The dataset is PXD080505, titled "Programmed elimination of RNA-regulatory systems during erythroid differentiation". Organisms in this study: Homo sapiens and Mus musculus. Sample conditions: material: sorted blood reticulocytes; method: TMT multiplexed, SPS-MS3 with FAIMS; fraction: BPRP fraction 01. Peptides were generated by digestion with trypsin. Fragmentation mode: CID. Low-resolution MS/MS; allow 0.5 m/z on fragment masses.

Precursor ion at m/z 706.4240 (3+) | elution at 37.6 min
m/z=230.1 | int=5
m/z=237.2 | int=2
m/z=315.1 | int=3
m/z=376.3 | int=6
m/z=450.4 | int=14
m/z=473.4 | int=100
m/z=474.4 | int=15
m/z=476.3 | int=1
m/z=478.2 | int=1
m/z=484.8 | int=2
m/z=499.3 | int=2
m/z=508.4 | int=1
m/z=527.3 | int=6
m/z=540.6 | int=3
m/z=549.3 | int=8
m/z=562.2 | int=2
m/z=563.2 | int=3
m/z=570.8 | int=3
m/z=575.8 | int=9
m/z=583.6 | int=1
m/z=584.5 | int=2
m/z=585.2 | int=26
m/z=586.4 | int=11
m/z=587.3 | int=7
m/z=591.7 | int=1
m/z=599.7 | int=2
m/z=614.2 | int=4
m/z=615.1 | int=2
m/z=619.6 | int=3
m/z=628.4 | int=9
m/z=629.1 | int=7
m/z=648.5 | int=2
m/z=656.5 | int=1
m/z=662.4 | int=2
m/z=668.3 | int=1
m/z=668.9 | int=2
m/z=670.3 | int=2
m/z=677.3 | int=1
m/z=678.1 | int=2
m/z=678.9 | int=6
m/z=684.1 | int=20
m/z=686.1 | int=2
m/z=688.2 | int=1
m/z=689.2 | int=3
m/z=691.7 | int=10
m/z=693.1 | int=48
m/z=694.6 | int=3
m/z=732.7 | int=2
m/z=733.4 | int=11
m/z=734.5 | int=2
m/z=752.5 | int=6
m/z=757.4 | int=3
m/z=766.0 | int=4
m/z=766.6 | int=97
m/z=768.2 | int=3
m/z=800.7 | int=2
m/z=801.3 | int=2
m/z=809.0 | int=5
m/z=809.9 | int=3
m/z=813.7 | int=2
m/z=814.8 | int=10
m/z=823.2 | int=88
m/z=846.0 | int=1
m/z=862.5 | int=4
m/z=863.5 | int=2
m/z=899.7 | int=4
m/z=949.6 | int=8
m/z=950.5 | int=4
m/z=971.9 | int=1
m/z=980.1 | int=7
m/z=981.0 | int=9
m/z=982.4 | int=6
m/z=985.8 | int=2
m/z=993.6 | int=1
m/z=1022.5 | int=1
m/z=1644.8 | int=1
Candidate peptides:
1) [TMT6plex]-K[TMT6plex]TPNPTASEFIPK[TMT6plex] (prob. 99%)
PTMs: a TMT 6/10/11-plex tag on the N-terminus, a TMT 6/10/11-plex tag on K1 and a TMT 6/10/11-plex tag on K13 | Molecular formula: C89[13C]12H164N19[15N]3O26 | Mass error: +0.0 ppm | Matched intensity: 76% | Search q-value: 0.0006 | Observed mass: 2116.250 Da
Fragment annotation: 376.3 y1+, 450.4 b4++, 473.4 y2+, 474.4 y2+ isotope, 549.3 b6++, 575.8 b7-H2O++, 585.2 b7++, 586.4 y3+, 628.4 b8++, 684.1 b9-H2O++, 693.1 b9++, 733.4 y4+, 734.5 y4+ isotope, 766.0 y12++, 766.6 b10++, 814.8 b11-NH3++, 823.2 b11++, 862.5 y5+, 863.5 y5+ isotope, 899.7 b4+, 949.6 y6+, 950.5 y6+ isotope